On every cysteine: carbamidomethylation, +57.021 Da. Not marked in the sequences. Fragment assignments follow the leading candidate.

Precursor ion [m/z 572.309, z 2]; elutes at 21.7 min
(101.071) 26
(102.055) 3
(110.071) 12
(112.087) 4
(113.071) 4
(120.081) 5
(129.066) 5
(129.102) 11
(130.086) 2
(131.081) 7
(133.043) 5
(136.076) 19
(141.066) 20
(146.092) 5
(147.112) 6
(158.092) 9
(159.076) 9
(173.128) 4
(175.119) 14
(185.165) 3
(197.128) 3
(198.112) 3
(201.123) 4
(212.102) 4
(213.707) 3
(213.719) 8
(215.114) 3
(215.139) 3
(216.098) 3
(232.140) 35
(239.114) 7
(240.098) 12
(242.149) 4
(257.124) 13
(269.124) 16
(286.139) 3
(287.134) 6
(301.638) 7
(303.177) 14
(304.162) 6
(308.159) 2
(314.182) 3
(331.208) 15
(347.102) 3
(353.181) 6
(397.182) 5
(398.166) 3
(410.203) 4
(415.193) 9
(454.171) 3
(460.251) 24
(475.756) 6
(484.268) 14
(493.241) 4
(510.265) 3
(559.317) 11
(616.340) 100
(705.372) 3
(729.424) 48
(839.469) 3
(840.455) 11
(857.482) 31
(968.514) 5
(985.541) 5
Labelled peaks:
mz,ion
101.071,imm(Q)
102.055,imm(E)
112.087,imm(R-NH3)
131.081,a2
141.066,b2-H2O
158.092,y1-NH3
159.076,b2
175.119,y1
215.114,y2-NH3
232.140,y2
242.149,int QL
257.124,int QQ
269.124,b3-H2O
286.139,int GVE
287.134,b3
314.182,y3-NH3
331.208,y3
397.182,b4-H2O
398.166,b4-NH3
415.193,b4
460.251,y4
484.268,y9-H2O^2+
510.265,b5-H2O
559.317,y5
616.340,y6
729.424,y7
839.469,y8-H2O
840.455,y8-NH3
857.482,y8
968.514,y9-NH3
985.541,y9
Peptide matches:
1. GTQQLGVEVGR - very high
Elemental formula: C47H82N16O17; Monoisotopic mass: 1142.6044 Da; Explained intensity: 71%; Bonds covered: 9 of 10; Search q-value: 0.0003; Precursor neutral mass: 1142.603 Da

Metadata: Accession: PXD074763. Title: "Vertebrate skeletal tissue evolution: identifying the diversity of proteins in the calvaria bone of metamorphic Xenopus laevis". Source species: Xenopus laevis. Recorded for this sample: material: calvaria bone (frontoparietal); time: stage NF60 (metamorphic tadpole). Digestion protease: trypsin. Fragmentation by HCD; spectra measured on Q Exactive HF-X.